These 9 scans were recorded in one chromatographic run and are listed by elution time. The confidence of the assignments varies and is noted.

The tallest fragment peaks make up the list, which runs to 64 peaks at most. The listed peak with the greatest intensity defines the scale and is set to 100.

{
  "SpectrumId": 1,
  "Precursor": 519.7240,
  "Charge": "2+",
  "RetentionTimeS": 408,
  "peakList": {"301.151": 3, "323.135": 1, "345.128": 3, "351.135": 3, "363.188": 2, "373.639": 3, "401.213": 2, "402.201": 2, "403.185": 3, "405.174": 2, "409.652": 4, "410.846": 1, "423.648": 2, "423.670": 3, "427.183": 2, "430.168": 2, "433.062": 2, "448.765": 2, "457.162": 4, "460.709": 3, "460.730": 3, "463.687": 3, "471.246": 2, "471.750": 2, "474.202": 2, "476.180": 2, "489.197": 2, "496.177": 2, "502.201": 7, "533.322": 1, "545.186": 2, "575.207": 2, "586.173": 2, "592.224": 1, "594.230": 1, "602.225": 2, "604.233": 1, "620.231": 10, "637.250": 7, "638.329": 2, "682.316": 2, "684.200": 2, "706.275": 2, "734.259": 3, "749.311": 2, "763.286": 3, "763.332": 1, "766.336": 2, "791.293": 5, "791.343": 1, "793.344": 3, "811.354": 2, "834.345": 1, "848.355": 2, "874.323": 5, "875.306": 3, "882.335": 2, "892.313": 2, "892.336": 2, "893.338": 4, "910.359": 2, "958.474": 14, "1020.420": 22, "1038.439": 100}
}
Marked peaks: y7 at 882.335, b3 +RGY(ph) at 457.162, b4 +Y at 620.231, b5 +N at 734.259, b6 +G at 791.293, b7 +T at 892.336, y4-18 at 401.213, y4-17 at 402.201, b7-18 at 874.323, b7-17 at 875.306, a5 at 706.275, prec at 1038.439
Sequence: RGY(ph)YNGTK (confidence 0.85)
Formula: C42H64N13O16P
Cleavages seen: 6 of 7
Precursor neutral mass: 1037.433 Da

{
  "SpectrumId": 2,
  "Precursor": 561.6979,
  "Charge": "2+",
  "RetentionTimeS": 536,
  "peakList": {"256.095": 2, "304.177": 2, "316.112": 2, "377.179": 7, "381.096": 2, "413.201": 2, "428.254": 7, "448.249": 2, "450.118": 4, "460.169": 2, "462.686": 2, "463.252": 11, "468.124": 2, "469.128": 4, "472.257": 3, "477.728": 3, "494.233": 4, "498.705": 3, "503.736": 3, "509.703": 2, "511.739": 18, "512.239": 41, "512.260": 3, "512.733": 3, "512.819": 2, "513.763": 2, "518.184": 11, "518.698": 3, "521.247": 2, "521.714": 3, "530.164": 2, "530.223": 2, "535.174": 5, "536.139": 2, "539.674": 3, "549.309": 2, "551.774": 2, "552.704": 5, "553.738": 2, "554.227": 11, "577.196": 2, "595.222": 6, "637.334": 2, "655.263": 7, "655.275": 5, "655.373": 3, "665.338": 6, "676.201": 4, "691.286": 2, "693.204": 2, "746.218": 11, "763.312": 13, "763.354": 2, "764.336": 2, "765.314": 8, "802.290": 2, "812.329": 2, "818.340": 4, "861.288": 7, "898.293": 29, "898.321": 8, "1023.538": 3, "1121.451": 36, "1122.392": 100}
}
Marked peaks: y3 +SDR at 377.179, y5 +YD at 655.263, y6 +Y(ph) at 898.293, y7^2+ +H at 518.184, b3 +SHY(ph) at 468.124, b5 +YD at 746.218, b3-18 at 450.118, prec at 1122.392
Sequence: SHY(ph)YDSDR (confidence 0.98)
Formula: C44H60N13O20P
Cleavages seen: 4 of 7
Precursor neutral mass: 1121.381 Da

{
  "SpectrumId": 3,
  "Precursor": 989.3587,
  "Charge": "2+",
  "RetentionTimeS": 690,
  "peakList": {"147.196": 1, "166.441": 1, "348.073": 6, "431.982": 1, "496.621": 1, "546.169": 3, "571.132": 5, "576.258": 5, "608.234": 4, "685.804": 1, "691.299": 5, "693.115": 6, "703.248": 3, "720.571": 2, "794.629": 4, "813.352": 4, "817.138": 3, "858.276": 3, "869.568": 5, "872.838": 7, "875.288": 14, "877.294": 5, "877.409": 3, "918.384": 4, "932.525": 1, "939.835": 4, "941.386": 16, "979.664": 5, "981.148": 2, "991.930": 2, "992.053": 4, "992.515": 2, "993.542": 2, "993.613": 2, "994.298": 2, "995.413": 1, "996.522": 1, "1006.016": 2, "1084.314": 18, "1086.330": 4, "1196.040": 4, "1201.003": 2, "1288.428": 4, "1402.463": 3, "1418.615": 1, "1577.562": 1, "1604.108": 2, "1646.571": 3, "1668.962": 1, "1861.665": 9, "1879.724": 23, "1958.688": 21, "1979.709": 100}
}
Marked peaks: y5 at 576.258, y6 +D at 691.299, b12 at 1402.463
Sequence: (pyro)-QNGSNDSDRY(ph)SDNEEGK (confidence 0.20); else (pyro)-QNGSNDSDRYS(ph)DNEEGK (confidence 0.15); else (pyro)-QNGSNDS(ph)DRYSDNEEGK (confidence 0.15); else (pyro)-QNGS(ph)NDSDRYSDNEEGK (confidence 0.10)
Precursor neutral mass: 1976.703 Da

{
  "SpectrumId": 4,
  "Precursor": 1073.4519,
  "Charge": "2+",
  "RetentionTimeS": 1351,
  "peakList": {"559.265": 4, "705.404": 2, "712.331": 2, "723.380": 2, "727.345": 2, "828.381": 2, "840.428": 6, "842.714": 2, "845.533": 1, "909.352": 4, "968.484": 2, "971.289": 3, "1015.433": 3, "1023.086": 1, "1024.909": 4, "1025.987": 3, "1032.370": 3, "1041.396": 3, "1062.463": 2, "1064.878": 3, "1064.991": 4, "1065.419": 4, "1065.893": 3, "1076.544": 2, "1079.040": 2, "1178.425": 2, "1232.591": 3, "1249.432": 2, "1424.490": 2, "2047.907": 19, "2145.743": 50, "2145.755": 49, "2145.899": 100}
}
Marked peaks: y8 at 840.428, y9 +Q at 968.484, y11 +TY at 1232.591, b11 at 1178.425, prec at 2145.899
Sequence: AGSSGNS(ph)C(cam)ITYQPSVSGEHK (confidence 0.20); else AGS(ph)SGNSC(cam)ITYQPSVSGEHK (confidence 0.20); else AGSS(ph)GNSC(cam)ITYQPSVSGEHK (confidence 0.15)
Precursor neutral mass: 2144.889 Da

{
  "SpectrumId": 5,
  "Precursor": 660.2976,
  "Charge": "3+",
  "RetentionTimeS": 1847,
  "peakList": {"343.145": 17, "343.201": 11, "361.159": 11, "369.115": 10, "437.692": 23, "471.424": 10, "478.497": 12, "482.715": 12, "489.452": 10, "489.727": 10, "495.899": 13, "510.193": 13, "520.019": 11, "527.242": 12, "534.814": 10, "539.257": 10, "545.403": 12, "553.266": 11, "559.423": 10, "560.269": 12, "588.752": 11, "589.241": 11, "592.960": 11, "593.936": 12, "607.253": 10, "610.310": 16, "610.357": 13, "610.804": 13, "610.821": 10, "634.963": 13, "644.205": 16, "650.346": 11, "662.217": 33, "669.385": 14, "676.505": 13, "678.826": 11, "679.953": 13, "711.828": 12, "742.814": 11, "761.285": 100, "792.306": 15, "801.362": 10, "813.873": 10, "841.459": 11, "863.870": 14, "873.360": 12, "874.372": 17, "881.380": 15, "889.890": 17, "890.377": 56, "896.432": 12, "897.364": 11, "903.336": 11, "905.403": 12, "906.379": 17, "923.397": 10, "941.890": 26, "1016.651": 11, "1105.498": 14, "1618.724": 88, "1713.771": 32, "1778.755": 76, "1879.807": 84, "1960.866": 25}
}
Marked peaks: y4 at 662.217, y5 +V at 761.285, y6 +L at 874.372, y6^2+ at 437.692, y13 at 1618.724, y14 +C(cam) at 1778.755, y14^2+ at 889.890, y15 +T at 1879.807, b3 +VTC(cam) at 361.159, b10 at 1105.498, b10^2+ at 553.266, y4-18 at 644.205, y13-17^2+ at 801.362, y14-17^2+ at 881.380, b3-18 at 343.145
Sequence: VTC(cam)PNHPDAILVEDY(ph)R (confidence 0.90)
Formula: C82H128N23O30PS
Cleavages seen: 6 of 15
Precursor neutral mass: 1977.871 Da

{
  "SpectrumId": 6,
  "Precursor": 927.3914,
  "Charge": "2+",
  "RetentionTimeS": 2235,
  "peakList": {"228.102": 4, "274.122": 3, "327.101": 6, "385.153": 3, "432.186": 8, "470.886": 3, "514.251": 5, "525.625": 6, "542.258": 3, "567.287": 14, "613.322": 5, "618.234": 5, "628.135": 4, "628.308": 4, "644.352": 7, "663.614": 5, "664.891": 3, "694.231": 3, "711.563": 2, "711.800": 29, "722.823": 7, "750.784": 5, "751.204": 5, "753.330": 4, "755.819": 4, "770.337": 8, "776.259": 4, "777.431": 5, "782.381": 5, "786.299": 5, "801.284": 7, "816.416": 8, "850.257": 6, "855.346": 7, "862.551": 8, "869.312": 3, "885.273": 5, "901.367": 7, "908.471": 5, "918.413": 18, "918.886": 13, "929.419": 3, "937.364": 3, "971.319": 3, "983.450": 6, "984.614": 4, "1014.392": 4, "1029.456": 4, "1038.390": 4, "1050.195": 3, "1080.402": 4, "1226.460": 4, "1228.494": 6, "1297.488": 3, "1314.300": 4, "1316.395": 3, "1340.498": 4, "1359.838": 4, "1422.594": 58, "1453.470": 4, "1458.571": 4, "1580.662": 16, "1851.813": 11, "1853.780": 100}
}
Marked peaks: y5 at 567.287, y9 at 983.450, y10 +Y(ph) at 1226.460, y12 +PV at 1422.594, y12^2+ at 711.800, y14 +AS at 1580.662, b2 +SW at 274.122, b4 +AS at 432.186, b6 +PV at 628.308, prec-17^2+ at 918.886, prec at 1853.780
Sequence: SWASPVY(ph)TEADGTFSR (confidence 0.90)
Formula: C79H113N20O30P
Cleavages seen: 5 of 15
Precursor neutral mass: 1852.768 Da

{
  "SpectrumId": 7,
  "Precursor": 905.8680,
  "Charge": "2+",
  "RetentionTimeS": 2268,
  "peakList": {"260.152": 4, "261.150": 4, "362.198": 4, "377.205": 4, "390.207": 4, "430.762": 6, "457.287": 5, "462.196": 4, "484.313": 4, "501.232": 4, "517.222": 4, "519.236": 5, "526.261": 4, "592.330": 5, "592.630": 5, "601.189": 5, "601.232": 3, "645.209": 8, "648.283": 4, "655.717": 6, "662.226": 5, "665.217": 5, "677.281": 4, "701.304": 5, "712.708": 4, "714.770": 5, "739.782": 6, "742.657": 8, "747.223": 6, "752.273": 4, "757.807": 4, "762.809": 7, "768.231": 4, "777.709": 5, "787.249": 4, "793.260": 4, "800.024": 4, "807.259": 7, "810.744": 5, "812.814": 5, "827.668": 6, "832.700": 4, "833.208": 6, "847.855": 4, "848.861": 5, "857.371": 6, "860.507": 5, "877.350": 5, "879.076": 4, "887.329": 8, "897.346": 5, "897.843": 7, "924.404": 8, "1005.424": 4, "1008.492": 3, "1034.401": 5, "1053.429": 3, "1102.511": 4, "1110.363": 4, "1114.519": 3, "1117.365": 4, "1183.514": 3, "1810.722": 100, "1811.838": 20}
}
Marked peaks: y4 at 519.236, y5 +E at 648.283, y7 +FE at 924.404, y8 +E at 1053.429, b4 at 645.209, b6 +LE at 887.329, b7 +F at 1034.401, y4-18 at 501.232, prec-17^2+ at 897.346, prec at 1810.722, prec-17^2+ M+1 at 897.843
Sequence: TWNY(ph)LEFEEEENK (confidence 0.90)
Formula: C78H108N17O31P
Cleavages seen: 6 of 12
Precursor neutral mass: 1809.721 Da

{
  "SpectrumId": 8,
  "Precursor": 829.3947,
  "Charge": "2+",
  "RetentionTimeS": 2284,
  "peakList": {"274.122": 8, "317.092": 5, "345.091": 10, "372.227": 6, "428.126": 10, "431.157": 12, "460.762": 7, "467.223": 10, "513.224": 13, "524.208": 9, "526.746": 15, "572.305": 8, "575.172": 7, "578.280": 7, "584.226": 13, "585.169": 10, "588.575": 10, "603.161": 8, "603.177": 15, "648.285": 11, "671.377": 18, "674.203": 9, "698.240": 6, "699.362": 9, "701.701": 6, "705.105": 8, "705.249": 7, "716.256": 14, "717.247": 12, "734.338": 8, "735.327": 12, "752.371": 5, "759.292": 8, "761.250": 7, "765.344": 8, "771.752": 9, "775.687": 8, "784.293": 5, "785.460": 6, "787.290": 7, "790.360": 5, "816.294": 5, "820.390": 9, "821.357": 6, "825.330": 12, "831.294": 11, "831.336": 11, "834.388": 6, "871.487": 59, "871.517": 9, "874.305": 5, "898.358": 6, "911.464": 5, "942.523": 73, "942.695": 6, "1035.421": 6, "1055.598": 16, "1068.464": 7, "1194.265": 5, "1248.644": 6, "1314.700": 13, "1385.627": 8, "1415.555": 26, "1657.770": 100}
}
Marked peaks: y3 +QPK at 372.227, y5 +AE at 572.305, y6 +V at 671.377, y8 +SL at 871.487, y9 +A at 942.523, y10 +I at 1055.598, b2 +TY(ph) at 345.091, b4 +EE at 603.177, b5 +I at 716.256, b6 +A at 787.290, b4-18 at 585.169, b5-18 at 698.240, b9-18 at 1068.464, a2 at 317.092, prec-18^2+ at 820.390, prec at 1657.770
Sequence: TY(ph)EEIASLVAEQPK (confidence 0.98)
Formula: C70H113N16O28P
Cleavages seen: 7 of 13
Precursor neutral mass: 1656.775 Da

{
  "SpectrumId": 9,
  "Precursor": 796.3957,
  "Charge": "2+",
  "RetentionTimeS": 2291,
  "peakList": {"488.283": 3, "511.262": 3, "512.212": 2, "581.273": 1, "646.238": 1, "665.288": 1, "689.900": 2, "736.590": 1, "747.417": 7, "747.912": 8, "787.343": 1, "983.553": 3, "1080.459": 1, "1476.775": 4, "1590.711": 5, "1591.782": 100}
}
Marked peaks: y4 at 488.283, y9 at 983.553, y13 at 1476.775, y13-98^2+ at 689.900, b5-98 at 511.262, prec-98^2+ at 747.417, prec at 1591.782, prec-98^2+ M+1 at 747.912
Sequence: DRLGS(ph)PLAVDEALR (confidence 0.60)
Precursor neutral mass: 1590.777 Da

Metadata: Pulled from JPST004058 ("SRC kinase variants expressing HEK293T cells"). The origin of the sample is Homo sapiens. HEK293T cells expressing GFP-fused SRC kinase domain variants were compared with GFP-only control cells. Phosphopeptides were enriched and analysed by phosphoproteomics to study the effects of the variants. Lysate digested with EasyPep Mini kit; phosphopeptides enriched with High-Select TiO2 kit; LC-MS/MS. Sample details: strain: HEK293T; material: cell lysate; extract: TiO2 phosphopeptide enrichment. Cleavage enzyme: trypsin.